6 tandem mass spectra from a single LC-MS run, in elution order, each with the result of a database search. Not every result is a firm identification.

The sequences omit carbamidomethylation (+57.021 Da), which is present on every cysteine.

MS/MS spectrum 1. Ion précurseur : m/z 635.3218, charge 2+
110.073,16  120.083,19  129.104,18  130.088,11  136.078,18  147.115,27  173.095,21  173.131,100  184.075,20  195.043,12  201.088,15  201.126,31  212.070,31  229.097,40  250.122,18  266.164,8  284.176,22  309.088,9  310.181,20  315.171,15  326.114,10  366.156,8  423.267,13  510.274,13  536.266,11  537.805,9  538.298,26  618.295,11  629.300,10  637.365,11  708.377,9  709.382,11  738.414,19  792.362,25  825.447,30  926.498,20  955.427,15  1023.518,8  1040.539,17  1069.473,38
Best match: NNNTSTVDLYK as its M+1 isotope
How sure: 0.99
Chemical formula: C53H85N15O21
Calculated monoisotopic mass: 1267.6044 Da
Share of listed intensity explained: 41%
Neutral mass: 1268.629 Da (M+1 peak)
Annotated peaks:
110.073,16(n/a)  120.083,19(n/a)  129.104,18(y1-H2O)  130.088,11(y1-NH3)  136.078,18(Imm-Y)  147.115,27(y1)  173.095,21(n/a)  173.131,100(n/a)  184.075,20(n/a)  195.043,12(n/a)  201.088,15(n/a)  201.126,31(n/a)  212.070,31(b2-NH3)  229.097,40(b2)  250.122,18(n/a)  266.164,8(n/a)  284.176,22(n/a)  309.088,9(n/a)  310.181,20(y2)  315.171,15(n/a)  326.114,10(b3-NH3)  366.156,8(n/a)  423.267,13(y3)  510.274,13(n/a)  536.266,11(n/a)  537.805,9(n/a)  538.298,26(y4)  618.295,11(n/a)  629.300,10(n/a)  637.365,11(y5)  708.377,9(n/a)  709.382,11(n/a)  738.414,19(y6)  792.362,25(n/a)  825.447,30(y7)  926.498,20(y8)  955.427,15(n/a)  1023.518,8(y9-NH3)  1040.539,17(y9)  1069.473,38(n/a)

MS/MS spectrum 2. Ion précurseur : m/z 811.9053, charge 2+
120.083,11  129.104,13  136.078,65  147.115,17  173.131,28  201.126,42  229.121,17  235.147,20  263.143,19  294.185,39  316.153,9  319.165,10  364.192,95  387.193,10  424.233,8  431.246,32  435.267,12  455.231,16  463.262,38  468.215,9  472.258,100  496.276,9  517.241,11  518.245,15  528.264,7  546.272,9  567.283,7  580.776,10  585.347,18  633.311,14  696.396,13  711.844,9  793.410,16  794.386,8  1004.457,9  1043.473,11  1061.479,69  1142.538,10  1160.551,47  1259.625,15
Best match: SLYVVGNEQSN[+0.9840]HFK
How sure: 0.98
Chemical formula: C72H107N19O24
Calculated monoisotopic mass: 1621.7736 Da
Share of listed intensity explained: 70%
Neutral mass: 1621.796 Da
Annotated peaks:
120.083,11(Imm-F)  129.104,13(y1-H2O)  136.078,65(Imm-Y)  147.115,17(y1)  173.131,28(a2)  201.126,42(b2)  229.121,17(n/a)  235.147,20(internal YV-CO)  263.143,19(internal YV)  294.185,39(y2)  316.153,9(n/a)  319.165,10(n/a)  364.192,95(b3)  387.193,10(n/a)  424.233,8(n/a)  431.246,32(y3)  435.267,12(a4)  455.231,16(n/a)  463.262,38(b4)  468.215,9(n/a)  472.258,100(n/a)  496.276,9(n/a)  517.241,11(n/a)  518.245,15(n/a)  528.264,7(y4-H2O)  546.272,9(y4)  567.283,7(n/a)  580.776,10(y10++)  585.347,18(n/a)  633.311,14(y5)  696.396,13(n/a)  711.844,9(y12++)  793.410,16(n/a)  794.386,8(n/a)  1004.457,9(y8)  1043.473,11(y9-H2O)  1061.479,69(y9)  1142.538,10(y10-H2O)  1160.551,47(y10)  1259.625,15(y11)

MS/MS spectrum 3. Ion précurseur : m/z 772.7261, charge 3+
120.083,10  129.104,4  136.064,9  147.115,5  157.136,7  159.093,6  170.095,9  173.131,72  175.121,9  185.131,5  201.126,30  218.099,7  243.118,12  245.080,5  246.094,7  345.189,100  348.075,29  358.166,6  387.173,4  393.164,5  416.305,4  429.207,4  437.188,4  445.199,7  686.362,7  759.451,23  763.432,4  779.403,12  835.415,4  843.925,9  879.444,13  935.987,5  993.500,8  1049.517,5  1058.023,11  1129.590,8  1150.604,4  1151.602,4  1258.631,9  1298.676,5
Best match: SLEDLAEWLENNNQQDIKR as its M+1 isotope
How sure: 0.99
Chemical formula: C98H155N29O36
Calculated monoisotopic mass: 2314.1190 Da
Share of listed intensity explained: 51%
Neutral mass: 2315.156 Da (M+1 peak)
Annotated peaks:
120.083,10(n/a)  129.104,4(n/a)  136.064,9(n/a)  147.115,5(n/a)  157.136,7(internal LA-CO)  159.093,6(Imm-W)  170.095,9(n/a)  173.131,72(a2)  175.121,9(y1)  185.131,5(internal LA)  201.126,30(b2)  218.099,7(n/a)  243.118,12(n/a)  245.080,5(internal ED)  246.094,7(n/a)  345.189,100(n/a)  348.075,29(n/a)  358.166,6(internal LED)  387.173,4(internal AEW)  393.164,5(n/a)  416.305,4(y3)  429.207,4(internal EDLA)  437.188,4(n/a)  445.199,7(b4)  686.362,7(y11++)  759.451,23(n/a)  763.432,4(n/a)  779.403,12(y12++)  835.415,4(y13-NH3++)  843.925,9(y13++)  879.444,13(y14++)  935.987,5(y15++)  993.500,8(y16++)  1049.517,5(y17-NH3++)  1058.023,11(y17++)  1129.590,8(y9)  1150.604,4(n/a)  1151.602,4(n/a)  1258.631,9(y10)  1298.676,5(n/a)

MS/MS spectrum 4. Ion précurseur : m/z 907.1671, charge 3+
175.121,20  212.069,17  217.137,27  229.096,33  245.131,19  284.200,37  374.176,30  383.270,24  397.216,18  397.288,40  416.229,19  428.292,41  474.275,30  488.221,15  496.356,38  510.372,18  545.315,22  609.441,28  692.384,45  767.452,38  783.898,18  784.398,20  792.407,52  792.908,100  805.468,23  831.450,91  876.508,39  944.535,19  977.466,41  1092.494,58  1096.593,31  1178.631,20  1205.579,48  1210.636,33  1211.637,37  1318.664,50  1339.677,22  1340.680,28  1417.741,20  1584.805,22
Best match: VPPHIEYQLTPLGESLLPVIEAM[+15.9949]R as its M+1 isotope
How sure: 0.60
Not ruled out: none of these (confidence 0.40)
Neutral mass: 2718.479 Da (M+1 peak)
Annotated peaks:
175.121,20(y1)  212.069,17(n/a)  217.137,27(n/a)  229.096,33(n/a)  245.131,19(n/a)  284.200,37(n/a)  374.176,30(n/a)  383.270,24(n/a)  397.216,18(n/a)  397.288,40(n/a)  416.229,19(y7++)  428.292,41(n/a)  474.275,30(n/a)  488.221,15(n/a)  496.356,38(n/a)  510.372,18(n/a)  545.315,22(n/a)  609.441,28(n/a)  692.384,45(n/a)  767.452,38(y7-CH4SO)  783.898,18(n/a)  784.398,20(n/a)  792.407,52(n/a)  792.908,100(n/a)  805.468,23(n/a)  831.450,91(y7)  876.508,39(n/a)  944.535,19(y8)  977.466,41(n/a)  1092.494,58(n/a)  1096.593,31(n/a)  1178.631,20(b10)  1205.579,48(n/a)  1210.636,33(n/a)  1211.637,37(n/a)  1318.664,50(n/a)  1339.677,22(n/a)  1340.680,28(n/a)  1417.741,20(n/a)  1584.805,22(n/a)

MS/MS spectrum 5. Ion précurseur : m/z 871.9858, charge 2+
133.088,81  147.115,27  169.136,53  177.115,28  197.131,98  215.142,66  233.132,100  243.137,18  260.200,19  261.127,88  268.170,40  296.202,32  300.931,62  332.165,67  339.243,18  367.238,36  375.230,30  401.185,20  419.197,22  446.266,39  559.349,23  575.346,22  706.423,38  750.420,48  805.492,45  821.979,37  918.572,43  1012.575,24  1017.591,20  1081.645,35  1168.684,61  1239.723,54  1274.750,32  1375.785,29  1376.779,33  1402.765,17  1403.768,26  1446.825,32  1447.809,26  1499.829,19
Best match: ELPYASYIVFIGELK as its M+1 isotope
How sure: 0.99
Chemical formula: C85H128N16O23
Calculated monoisotopic mass: 1740.9338 Da
Share of listed intensity explained: 41%
Neutral mass: 1741.957 Da (M+1 peak)
Annotated peaks:
133.088,81(n/a)  147.115,27(y1)  169.136,53(n/a)  177.115,28(n/a)  197.131,98(n/a)  215.142,66(a2)  233.132,100(n/a)  243.137,18(b2)  260.200,19(y2)  261.127,88(n/a)  268.170,40(n/a)  296.202,32(n/a)  300.931,62(n/a)  332.165,67(internal PYA)  339.243,18(n/a)  367.238,36(n/a)  375.230,30(n/a)  401.185,20(n/a)  419.197,22(internal PYAS)  446.266,39(y4)  559.349,23(y5)  575.346,22(n/a)  706.423,38(y6)  750.420,48(y13++)  805.492,45(y7)  821.979,37(n/a)  918.572,43(y8)  1012.575,24(n/a)  1017.591,20(n/a)  1081.645,35(y9)  1168.684,61(y10)  1239.723,54(y11)  1274.750,32(n/a)  1375.785,29(n/a)  1376.779,33(n/a)  1402.765,17(y12)  1403.768,26(y12 13C)  1446.825,32(n/a)  1447.809,26(n/a)  1499.829,19(y13)

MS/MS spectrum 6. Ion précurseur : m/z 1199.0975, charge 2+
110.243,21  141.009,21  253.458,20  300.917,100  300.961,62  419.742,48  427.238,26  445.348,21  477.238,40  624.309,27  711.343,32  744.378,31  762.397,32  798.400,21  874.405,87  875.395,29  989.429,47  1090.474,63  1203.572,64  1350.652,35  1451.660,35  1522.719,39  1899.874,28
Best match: AGINAATYLATFLTN[+0.9840]YSFGSDAK
How sure: 0.98
Chemical formula: C109H161N25O36
Calculated monoisotopic mass: 2396.1536 Da
Share of listed intensity explained: 63%
Neutral mass: 2396.180 Da
Annotated peaks:
110.243,21(n/a)  141.009,21(n/a)  253.458,20(n/a)  300.917,100(n/a)  300.961,62(n/a)  419.742,48(n/a)  427.238,26(b5)  445.348,21(n/a)  477.238,40(y5)  624.309,27(y6)  711.343,32(y7)  744.378,31(b8-H2O)  762.397,32(b8)  798.400,21(n/a)  874.405,87(y8)  875.395,29(n/a)  989.429,47(y9)  1090.474,63(y10)  1203.572,64(y11)  1350.652,35(y12)  1451.660,35(y13)  1522.719,39(y14)  1899.874,28(y17)

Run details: Sample details: material: bacterial cells; medium: meat simulation medium; time: exponential growth phase. The proteins were cleaved with trypsin. Fragmentation was carried out by HCD, with Q Exactive HF-X as the instrument.